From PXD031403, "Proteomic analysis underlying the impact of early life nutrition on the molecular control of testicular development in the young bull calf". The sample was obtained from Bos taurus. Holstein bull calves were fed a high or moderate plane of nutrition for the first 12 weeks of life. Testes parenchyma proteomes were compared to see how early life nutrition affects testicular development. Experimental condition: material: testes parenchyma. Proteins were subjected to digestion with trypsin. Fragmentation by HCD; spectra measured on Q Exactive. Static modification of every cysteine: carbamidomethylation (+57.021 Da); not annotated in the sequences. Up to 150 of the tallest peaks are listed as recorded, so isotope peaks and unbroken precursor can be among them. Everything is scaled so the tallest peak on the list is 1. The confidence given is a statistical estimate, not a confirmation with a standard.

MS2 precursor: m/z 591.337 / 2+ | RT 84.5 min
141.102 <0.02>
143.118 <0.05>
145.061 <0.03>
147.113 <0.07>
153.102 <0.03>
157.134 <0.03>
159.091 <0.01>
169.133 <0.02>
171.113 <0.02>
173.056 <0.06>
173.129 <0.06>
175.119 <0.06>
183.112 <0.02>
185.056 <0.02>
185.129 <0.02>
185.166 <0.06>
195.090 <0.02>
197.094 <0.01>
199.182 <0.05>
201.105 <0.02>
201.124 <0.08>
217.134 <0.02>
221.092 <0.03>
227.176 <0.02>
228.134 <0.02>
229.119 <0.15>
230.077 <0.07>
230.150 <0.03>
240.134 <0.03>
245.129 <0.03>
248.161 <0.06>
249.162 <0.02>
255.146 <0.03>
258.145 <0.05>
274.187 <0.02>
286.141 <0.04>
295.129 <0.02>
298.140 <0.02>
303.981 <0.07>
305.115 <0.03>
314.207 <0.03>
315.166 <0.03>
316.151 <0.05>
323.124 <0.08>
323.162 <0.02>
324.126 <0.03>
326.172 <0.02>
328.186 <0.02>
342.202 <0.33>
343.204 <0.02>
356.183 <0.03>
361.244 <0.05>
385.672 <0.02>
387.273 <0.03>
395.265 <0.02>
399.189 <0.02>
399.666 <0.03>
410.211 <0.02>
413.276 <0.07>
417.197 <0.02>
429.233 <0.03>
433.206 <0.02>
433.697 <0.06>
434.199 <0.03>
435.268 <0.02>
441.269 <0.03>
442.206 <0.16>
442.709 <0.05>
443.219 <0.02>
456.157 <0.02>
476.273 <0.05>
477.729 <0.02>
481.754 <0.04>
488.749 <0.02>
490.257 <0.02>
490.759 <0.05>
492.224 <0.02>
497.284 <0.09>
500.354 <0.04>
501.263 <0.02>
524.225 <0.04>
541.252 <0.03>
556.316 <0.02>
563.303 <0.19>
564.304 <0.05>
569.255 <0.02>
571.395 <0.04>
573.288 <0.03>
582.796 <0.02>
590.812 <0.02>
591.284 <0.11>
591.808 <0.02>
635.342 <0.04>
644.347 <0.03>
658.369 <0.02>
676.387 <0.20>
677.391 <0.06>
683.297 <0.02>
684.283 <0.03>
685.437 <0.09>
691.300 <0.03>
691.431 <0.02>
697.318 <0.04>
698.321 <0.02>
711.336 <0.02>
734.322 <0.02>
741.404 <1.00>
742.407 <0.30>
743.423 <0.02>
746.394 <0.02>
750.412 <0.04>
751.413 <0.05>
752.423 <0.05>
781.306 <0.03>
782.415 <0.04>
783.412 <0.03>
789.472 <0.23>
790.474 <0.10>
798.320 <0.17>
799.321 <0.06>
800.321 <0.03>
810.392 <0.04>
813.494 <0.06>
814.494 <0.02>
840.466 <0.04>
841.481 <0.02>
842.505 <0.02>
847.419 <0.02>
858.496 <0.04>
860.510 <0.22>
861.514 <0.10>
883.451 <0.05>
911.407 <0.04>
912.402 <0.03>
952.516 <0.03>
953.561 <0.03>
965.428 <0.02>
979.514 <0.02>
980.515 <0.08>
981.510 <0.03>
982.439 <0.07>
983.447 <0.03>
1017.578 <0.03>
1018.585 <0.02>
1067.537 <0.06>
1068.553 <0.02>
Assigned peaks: 175.119 (y1), 201.124 (a2), 229.119 (b2), 255.146 (y2-NH3), 314.207 (a3), 328.186 (internal DLV), 342.202 (b3), 343.204 (b3 isotope), 413.276 (a4), 441.269 (b4), 497.284 (y4), 644.347 (y5), 741.404 (y6), 742.407 (y6 isotope), 840.466 (y7), 953.561 (y8)
Top hit: LDLVPFPQPR - 99%
Modified residues: none; Calculated monoisotopic mass: 1180.6604 Da; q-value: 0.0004; Organism: Bos taurus; Observed mass: 1180.659 Da